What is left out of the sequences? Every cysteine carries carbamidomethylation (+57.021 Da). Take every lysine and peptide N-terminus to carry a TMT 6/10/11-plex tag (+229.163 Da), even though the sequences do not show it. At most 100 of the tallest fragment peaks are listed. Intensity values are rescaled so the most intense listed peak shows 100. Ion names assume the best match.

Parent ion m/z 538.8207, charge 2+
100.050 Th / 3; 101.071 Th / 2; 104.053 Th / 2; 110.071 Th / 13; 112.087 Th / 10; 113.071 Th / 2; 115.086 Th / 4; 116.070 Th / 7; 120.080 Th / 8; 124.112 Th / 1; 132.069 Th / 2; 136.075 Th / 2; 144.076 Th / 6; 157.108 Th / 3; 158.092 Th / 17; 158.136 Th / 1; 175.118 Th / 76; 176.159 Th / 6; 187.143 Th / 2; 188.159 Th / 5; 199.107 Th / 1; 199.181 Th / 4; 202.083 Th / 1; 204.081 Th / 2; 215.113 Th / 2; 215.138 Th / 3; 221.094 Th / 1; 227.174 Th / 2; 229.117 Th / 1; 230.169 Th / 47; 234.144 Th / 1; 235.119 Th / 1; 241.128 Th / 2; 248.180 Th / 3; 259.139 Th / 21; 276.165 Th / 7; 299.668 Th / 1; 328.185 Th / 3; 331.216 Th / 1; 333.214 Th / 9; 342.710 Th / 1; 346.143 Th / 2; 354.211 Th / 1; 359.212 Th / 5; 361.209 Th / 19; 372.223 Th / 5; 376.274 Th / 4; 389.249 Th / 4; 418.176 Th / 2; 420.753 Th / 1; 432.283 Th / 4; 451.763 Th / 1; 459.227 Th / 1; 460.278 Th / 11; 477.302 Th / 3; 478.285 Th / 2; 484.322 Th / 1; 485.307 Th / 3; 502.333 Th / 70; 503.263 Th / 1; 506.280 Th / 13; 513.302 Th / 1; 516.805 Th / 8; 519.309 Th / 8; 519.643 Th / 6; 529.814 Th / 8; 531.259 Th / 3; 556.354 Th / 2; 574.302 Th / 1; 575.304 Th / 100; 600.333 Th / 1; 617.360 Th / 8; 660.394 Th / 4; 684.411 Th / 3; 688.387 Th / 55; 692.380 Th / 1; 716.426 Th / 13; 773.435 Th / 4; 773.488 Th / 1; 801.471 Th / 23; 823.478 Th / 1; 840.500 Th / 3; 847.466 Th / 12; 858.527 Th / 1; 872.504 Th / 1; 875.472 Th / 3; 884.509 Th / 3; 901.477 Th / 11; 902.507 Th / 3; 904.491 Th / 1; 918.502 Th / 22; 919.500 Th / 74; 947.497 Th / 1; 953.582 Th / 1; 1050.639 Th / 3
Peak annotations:
ion	m/z
y(1)	175.118
y(2)	276.165
y(3)	389.249
y(4)	502.333
y(5)	617.360
y(6)	716.426
b(1)	361.209
b(2)	460.278
b(3)	575.304
b(4)	688.387
b(5)	801.471
y(1)-H2O	157.108
y(1)-NH3	158.092
y(2)-NH3	259.139
y(3)-NH3	372.223
y(4)-H2O	484.322
y(4)-NH3	485.307
y(5)-NH3	600.333
b(6)-H2O	884.509
a(1)	333.214
a(2)	432.283
a(4)	660.394
parent-H2O 2+	529.814
internal IT-CO	187.143
internal II-CO	199.181
internal IT	215.138
internal II	227.174
internal DI	229.117
internal VDI	328.185
imm. M	104.053
imm. R-NH3	112.087
intact tag	230.169
Ranking:
#1 MVDIITR: 99%
Modifications: only the fixed ones
Backbone bonds with an ion: 6 of 6
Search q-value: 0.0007
Protein: Small ribosomal subunit protein eS1 (v1g242621, A7S3J7)
Residues: 167-173
Taxon: Nematostella vectensis
Neutral mass: 1075.627 Da
Residues whose order the peaks leave open: none

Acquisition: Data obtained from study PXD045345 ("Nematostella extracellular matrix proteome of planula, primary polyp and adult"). This one is from Nematostella vectensis. Conditions of this sample: material: decellularized mesoglea (extracellular matrix). For digestion, trypsin was used. Tandem mass spectra were obtained on Q Exactive.